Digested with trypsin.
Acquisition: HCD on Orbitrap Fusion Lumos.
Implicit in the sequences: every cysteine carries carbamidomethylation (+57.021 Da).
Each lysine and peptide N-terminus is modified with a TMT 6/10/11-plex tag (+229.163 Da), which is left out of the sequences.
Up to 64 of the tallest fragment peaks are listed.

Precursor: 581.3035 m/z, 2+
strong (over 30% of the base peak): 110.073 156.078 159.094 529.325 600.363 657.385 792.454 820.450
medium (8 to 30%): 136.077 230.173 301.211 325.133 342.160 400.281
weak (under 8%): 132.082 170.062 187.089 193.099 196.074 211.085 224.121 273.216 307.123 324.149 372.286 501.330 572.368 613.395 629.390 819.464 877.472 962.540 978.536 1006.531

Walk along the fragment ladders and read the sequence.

Charge 2+ and m/z 581.3035 put the neutral mass of the precursor at 1160.592 Da.

The b series goes from the N-terminus, and its starting value is a proton (1.007):
b1 301.211: +300.204 = A with the terminal +229.16
b2 400.281: +99.070 = V
b3 529.325: +129.044 = E
b4 600.363: +71.038 = A
b5 657.385: +57.022 = G
b6 820.450: +163.065 = Y
b7 1006.531: +186.081 = W
From the final b ion to the whole peptide (MH+ minus water): 137.06 = H

The matched sequence, AVEAGYWH, has a theoretical mass of 1160.582 Da.

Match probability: 0.99
Ions assigned:
- b5, 657.385
- y1, 156.078
- a6, 792.454
- imm. W, 159.094
- b3, 529.325
- imm. H, 110.073
- b6, 820.450
- b4, 600.363
- b1, 301.211
- b2, 400.281
- imm. Y, 136.077
- whole tag, 230.173
- y2, 342.160
- a3, 501.330
- a2, 372.286
- a1, 273.216
- a7, 978.536
- y2-H2O, 324.149
- a4, 572.368
- a5, 629.390
- b7, 1006.531